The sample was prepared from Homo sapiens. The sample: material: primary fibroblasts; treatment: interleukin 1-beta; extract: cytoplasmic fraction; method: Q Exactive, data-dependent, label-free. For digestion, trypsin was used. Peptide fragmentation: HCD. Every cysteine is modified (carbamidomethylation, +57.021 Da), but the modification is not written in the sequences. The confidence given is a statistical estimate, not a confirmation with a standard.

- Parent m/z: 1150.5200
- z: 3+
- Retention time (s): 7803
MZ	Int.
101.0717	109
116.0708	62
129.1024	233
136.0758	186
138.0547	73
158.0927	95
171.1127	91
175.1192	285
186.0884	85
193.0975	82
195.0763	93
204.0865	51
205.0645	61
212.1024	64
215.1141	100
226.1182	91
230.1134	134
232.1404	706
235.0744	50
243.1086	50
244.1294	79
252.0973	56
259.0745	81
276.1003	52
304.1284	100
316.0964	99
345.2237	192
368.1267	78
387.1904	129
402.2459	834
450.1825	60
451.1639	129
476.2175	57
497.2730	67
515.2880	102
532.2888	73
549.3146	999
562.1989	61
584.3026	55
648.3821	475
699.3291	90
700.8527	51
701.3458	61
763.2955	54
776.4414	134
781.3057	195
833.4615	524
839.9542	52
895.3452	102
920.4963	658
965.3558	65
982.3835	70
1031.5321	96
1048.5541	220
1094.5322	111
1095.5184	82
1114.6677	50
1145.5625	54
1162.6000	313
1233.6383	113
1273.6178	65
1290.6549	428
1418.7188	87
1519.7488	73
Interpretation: LGTDK[+42.0106]CDNSSMSLQMGYTQGANQSGQVFGLGR, 80% or [+42.0106]-LGTDKCDNSSMSLQMGYTQGANQSGQVFGLGR, 20%
Protein's organism: Homo sapiens
Measured neutral mass: 3448.538 Da
Annotated peaks, assuming the first:
imm Q 101.0717
imm Y 136.0758
y1-17 158.0927
b2 171.1127
y1 175.1192
internal QG 186.0884
internal TQ-18 212.1024
y2-17 215.1141
internal TQ 230.1134
y2 232.1404
internal NQ 243.1086
y3 345.2237
b4 387.1904
y4 402.2459
y5-17 532.2888
y5 549.3146
y6 648.3821
y14-18^2+ 700.8527
y14-17^2+ 701.3458
y7 776.4414
y8 833.4615
y9 920.4963
y10-17 1031.5321
y10 1048.5541
y11-17 1145.5625
y11 1162.6000
y12 1233.6383
y13-17 1273.6178
y13 1290.6549
y14 1418.7188
y15 1519.7488